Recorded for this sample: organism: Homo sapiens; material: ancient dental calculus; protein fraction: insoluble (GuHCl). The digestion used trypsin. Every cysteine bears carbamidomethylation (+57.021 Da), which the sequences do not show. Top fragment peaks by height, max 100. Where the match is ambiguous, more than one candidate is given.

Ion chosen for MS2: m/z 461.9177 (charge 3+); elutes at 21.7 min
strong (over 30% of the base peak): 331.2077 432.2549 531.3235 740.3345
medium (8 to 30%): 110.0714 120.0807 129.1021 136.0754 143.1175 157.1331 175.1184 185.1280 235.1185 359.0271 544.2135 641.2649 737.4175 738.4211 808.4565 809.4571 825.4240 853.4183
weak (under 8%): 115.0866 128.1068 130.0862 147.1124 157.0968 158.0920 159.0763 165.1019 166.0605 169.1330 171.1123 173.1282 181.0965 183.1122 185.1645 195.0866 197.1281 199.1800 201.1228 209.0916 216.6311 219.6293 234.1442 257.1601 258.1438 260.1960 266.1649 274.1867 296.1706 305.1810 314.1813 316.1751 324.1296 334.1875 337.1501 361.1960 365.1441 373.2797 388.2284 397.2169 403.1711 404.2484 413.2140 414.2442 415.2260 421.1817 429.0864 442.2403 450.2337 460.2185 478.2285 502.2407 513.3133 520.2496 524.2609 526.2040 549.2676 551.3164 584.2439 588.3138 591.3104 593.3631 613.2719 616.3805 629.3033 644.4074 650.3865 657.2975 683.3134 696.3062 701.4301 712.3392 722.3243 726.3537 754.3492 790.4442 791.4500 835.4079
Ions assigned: 432.2549: y4; 531.3235: y5; 740.3345: b7; 331.2077: y3; 853.4183: b8; 175.1184: y1; 641.2649: PHGEYG internal; 136.0754: Imm-Y; 129.1021: GV-CO internal; 825.4240: a8; 110.0714: Imm-H; 143.1175: GI-CO internal; 235.1185: PH internal; 513.3133: y5-H2O; 201.1228: VT internal; 712.3392: a7; 257.1601: y2-NH3; 173.1282: VT-CO internal; 421.1817: PHGE internal; 158.0920: y1-NH3; 314.1813: y3-NH3; 415.2260: y4-NH3; 274.1867: y2; 584.2439: PHGEY internal; 159.0763: TG internal; 722.3243: b7-H2O; 683.3134: b6; 520.2496: b5; 324.1296: HGE internal; 195.0866: HG internal; 334.1875: b3; 258.1438: VTG internal; 216.6311: y4++; 701.4301: y7; 171.1123: GI internal; 197.1281: b2; 644.4074: y6; 316.1751: b3-H2O; 414.2442: y4-H2O; 169.1330: a2; 835.4079: b8-H2O; 157.0968: GV internal; 266.1649: y5++; 183.1122: VT-H2O internal; 502.2407: b5-H2O
Top hit: VPHGEYGIVTGVR
Probability correct: 0.99
Other candidates: n/a
Modified residues: none | Calculated monoisotopic mass: 1382.7306 Da | Matched intensity: 62% | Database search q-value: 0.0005 | Order not shown by the fragments: V1-P2, G4-E5